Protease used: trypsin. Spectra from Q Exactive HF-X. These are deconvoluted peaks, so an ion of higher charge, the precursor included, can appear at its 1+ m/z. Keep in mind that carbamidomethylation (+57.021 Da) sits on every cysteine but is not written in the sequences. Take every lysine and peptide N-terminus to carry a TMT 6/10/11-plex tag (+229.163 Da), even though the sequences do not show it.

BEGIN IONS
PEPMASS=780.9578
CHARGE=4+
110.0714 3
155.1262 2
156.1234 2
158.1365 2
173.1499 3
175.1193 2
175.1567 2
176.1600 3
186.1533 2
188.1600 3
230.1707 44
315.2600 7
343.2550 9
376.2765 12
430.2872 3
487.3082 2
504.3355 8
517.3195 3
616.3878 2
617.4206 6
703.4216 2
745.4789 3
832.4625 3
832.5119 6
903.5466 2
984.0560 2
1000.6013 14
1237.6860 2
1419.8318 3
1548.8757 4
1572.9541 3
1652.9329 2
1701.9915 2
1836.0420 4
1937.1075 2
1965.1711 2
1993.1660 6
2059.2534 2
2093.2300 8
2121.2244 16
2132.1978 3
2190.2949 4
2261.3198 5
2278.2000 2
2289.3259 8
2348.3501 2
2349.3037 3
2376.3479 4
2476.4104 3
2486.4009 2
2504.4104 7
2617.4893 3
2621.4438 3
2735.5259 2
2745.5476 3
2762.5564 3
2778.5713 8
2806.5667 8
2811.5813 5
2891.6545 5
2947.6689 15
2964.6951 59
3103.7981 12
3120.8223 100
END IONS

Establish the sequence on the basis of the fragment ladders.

The precursor is at m/z 780.9578, its charge is 4+, and its neutral mass is 3119.802 Da.

The y-ion series, read from the C-terminus, with a start of 19.018 (water plus a proton):
y1 376.2765: +357.2587 = K(+229.16)
y2 504.3355: +128.0590 = Q
y3 617.4206: +113.0851 = L/I
y4 745.4789: +128.0583 = Q
y5 832.5119: +87.0330 = S
y6 903.5466: +71.0347 = A
y7 1000.6013: +97.0547 = P
y? 1572.9541: +572.3528 = an unassigned stretch
y? 1701.9915: +129.0374 = E
y? 2059.2534: +357.2619 = K(+229.16)
y? 2190.2949: +131.0415 = M
y? 2778.5713: +588.2764 = an unassigned stretch
What remains between the final y ion and the whole peptide (MH+)? 342.24 = L/I with the terminal +229.16

Take a proton (1.007) as the start and read the b series from the N-terminus:
b1 343.2550: +342.2477 = L/I with the terminal +229.16
b2 430.2872: +87.0322 = S
b3 517.3195: +87.0323 = S
b4 616.3878: +99.0683 = V
b5 703.4216: +87.0338 = S
b6 832.4625: +129.0409 = E
b? 1419.8318: +587.3693 = an unassigned stretch
b? 1548.8757: +129.0439 = E
b? 1993.1660: +444.2903 = maybe K(+229.16) + S; order not shown
b? 2121.2244: +128.0584 = Q
b? 2289.3259: +168.1015 = maybe A + P; order not shown
b? 2376.3479: +87.0220 = S
b? 2504.4104: +128.0625 = Q
b? 2617.4893: +113.0789 = L/I
b? 2745.5476: +128.0583 = Q
What remains between the final b ion and the whole peptide (MH+, less water)? 357.25 = K(+229.16)

Between the cleavages of b 832.4625 and y 2190.2949, by the precursor mass: 99.06 = V

Sequence with mass gaps: LSSVSEVMKE<444.2903>QPASQLQK. L stands for leucine or isoleucine, which have the same mass.

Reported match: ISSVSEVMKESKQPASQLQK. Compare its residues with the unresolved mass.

- SK[TMT6plex]: calculated 444.290, observed 444.2903
Peptide mass: 3119.804 Da (calculated).

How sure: 99%
Assignments: {"y_1": 376.2765, "y_2": 504.3355, "y_3": 617.4206, "y_4": 745.4789, "y_5": 832.5119, "y_6": 903.5466, "y_7": 1000.6013, "y_10": 1572.9541, "y_11": 1701.9915, "y_12": 2059.2534, "y_13": 2190.2949, "y_19": 2778.5713, "b_1": 343.2550, "b_2": 430.2872, "b_3": 517.3195, "b_4": 616.3878, "b_5": 703.4216, "b_6": 832.4625, "b_9": 1419.8318, "b_10": 1548.8757, "b_12": 1993.1660, "b_13": 2121.2244, "b_15": 2289.3259, "b_16": 2376.3479, "b_17": 2504.4104, "b_18": 2617.4893, "b_19": 2745.5476, "y_2-NH3": 487.3082, "b_17-H2O": 2486.4009, "a_1": 315.2600, "a_12": 1965.1711, "a_13": 2093.2300, "a_15": 2261.3198, "a_16": 2348.3501, "a_17": 2476.4104, "precursor": 3120.8223, "tag ion": 230.1707}